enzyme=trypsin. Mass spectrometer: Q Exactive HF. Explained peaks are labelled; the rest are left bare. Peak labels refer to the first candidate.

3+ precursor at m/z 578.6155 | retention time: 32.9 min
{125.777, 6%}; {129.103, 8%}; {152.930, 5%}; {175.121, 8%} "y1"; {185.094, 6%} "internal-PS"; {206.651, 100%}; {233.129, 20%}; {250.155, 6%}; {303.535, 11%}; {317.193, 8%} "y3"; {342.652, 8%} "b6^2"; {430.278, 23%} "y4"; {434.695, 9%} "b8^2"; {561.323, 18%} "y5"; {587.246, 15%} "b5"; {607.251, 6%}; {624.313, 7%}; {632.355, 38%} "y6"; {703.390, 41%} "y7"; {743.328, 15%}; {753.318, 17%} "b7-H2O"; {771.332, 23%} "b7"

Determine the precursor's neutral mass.
Using (m/z − 1.00728) × 3, the mass is 1732.825 Da.

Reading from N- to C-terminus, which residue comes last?
Arginine, symbol R.

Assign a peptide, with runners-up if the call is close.
1) ADRDEPSPYAAMLAAR [0.99]

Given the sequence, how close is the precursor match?
m/z (calc) = 578.6140; error = +2.5 ppm.

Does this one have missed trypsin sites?
1 skipped, after R3.

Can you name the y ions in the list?
y1, y3, y4, y5, y6 and y7.